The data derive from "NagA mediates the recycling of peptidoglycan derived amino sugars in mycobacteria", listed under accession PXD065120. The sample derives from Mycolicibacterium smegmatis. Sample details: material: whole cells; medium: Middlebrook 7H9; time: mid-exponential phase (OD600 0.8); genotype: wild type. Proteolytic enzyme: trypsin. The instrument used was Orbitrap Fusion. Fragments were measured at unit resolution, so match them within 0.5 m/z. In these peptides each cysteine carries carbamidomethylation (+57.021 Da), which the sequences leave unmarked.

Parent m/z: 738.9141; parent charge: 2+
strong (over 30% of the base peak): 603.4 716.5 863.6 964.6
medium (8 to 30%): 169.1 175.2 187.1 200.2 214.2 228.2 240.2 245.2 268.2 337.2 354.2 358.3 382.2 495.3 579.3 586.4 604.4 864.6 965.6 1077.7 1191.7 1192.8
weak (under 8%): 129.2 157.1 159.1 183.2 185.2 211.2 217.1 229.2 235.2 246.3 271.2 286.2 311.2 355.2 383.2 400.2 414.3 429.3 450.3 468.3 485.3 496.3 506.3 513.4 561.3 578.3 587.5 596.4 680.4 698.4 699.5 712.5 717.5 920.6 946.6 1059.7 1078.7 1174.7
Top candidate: EGVNLTFLPFIAR
Confidence: secure
Theoretical neutral mass: 1475.8136 Da; Mass error: -0.0 ppm; Matched intensity: 73%; Protein: Dihydrolipoamide acetyltransferase component of pyruvate dehydrogenase complex (sucB, I7GD73); Position in protein: 400-412; Taxon: Mycolicibacterium smegmatis; Order not fixed by the main ion series: E1-G2, F10-A12
Peak assignments:
y1	175.2
y4	506.3
y5	603.4
y6	716.5
y7	863.6
y8	964.6
y9	1077.7
y10	1191.7
b2	187.1
b3	286.2
b4	400.2
b5	513.4
y1-H2O	157.1
y2-H2O	228.2
y8-H2O	946.6
y9-H2O	1059.7
y10-NH3	1174.7
b2-H2O	169.1
b3-H2O	268.2
b4-H2O	382.2
b5-H2O	495.3
a2	159.1
a5	485.3
y5-NH3 or a6	586.4
y5 iso1	604.4
y6 iso1	717.5
y7 iso1	864.6
y8 iso1	965.6
y9 iso1	1078.7
y10 iso1	1192.8